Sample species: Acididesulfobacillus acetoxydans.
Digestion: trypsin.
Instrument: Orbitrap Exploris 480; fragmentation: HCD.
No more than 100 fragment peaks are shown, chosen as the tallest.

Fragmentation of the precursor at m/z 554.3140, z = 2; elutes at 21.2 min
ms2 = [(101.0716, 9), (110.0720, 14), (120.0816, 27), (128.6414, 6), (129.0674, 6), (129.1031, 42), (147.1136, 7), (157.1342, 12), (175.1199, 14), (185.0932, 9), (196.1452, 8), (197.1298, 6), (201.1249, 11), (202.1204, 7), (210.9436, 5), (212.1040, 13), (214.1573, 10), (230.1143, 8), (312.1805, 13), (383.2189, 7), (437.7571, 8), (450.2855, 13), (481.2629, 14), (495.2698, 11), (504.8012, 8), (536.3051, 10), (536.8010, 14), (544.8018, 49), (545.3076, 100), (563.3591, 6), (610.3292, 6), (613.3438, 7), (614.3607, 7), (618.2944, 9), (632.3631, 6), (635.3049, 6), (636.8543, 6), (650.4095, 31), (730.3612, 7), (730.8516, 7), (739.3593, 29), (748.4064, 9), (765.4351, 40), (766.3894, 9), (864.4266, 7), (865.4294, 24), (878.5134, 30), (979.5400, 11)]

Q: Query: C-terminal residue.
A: Lysine, i.e. K.

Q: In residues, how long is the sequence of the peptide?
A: 9 amino acid residues.

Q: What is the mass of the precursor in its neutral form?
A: Using (m/z − 1.00728) × 2, the mass is 1106.613 Da.

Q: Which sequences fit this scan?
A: QTLDSIFRK
P(correct): 99%
Lower-ranked matches: none

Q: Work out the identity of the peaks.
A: 147.1136 -> y1 +K, 450.2855 -> y3 +FR, 563.3591 -> y4 +I, 650.4095 -> y5 +S, 765.4351 -> y6 +D, 383.2189 -> y6^2, 878.5134 -> y7 +L, 230.1143 -> b2 +QT, 481.2629 -> b8^2, 129.1031 -> y1-H2O, 748.4064 -> y6-NH3, 212.1040 -> b2-H2O, 101.0716 -> a1, 202.1204 -> a2, 545.3076 -> precursor-H2O^2, 201.1249 -> internal SI, 120.0816 -> imm F

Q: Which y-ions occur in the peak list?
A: y1, y3, y4, y5, y6 and y7.

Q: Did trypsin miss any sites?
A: Missed sites: 1, after R8.

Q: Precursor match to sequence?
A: The m/z should be 554.3115 in theory, so the error is +4.5 ppm.

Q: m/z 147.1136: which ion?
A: The peak at m/z 147.1136 is y1: the last residue (K), charge 1+.